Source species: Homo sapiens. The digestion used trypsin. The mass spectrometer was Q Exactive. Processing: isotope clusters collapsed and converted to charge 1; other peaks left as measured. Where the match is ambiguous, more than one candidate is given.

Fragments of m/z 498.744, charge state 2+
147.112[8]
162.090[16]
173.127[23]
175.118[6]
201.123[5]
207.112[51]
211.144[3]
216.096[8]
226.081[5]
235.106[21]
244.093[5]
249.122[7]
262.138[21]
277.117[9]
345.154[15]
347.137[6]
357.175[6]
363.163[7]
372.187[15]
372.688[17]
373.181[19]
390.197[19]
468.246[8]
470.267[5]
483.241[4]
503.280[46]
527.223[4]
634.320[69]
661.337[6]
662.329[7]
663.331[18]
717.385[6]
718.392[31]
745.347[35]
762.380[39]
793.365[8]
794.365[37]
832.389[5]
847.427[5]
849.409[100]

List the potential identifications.
FSQMLQDK
Probability correct: 99%

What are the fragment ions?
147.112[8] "y1"
162.090[16] "?"
173.127[23] "?"
175.118[6] "?"
201.123[5] "?"
207.112[51] "a2"
211.144[3] "?"
216.096[8] "internal SQ"
226.081[5] "?"
235.106[21] "b2"
244.093[5] "internal QD"
249.122[7] "?"
262.138[21] "y2"
277.117[9] "?"
345.154[15] "b3-H2O"
347.137[6] "internal SQM"
357.175[6] "internal LQD"
363.163[7] "b3"
372.187[15] "y3-H2O"
372.688[17] "y6-H2O^2"
373.181[19] "y6-NH3^2"
390.197[19] "y3"
468.246[8] "?"
470.267[5] "?"
483.241[4] "?"
503.280[46] "y4"
527.223[4] "?"
634.320[69] "y5"
661.337[6] "?"
662.329[7] "?"
663.331[18] "?"
717.385[6] "?"
718.392[31] "?"
745.347[35] "y6-NH3"
762.380[39] "y6"
793.365[8] "?"
794.365[37] "?"
832.389[5] "y7-NH3"
847.427[5] "?"
849.409[100] "y7"

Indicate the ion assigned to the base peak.
m/z 849.409 corresponds to y7, i.e. the last 7 residues (SQMLQDK), charge 1+.

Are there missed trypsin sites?
The peptide contains none.

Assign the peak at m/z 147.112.
Ion y1 is the peak at m/z 147.112: the last residue (K), charge 1+.

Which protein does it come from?
Coiled-coil domain-containing protein 86 (CCDC86, Q9H6F5), residues 254 to 261.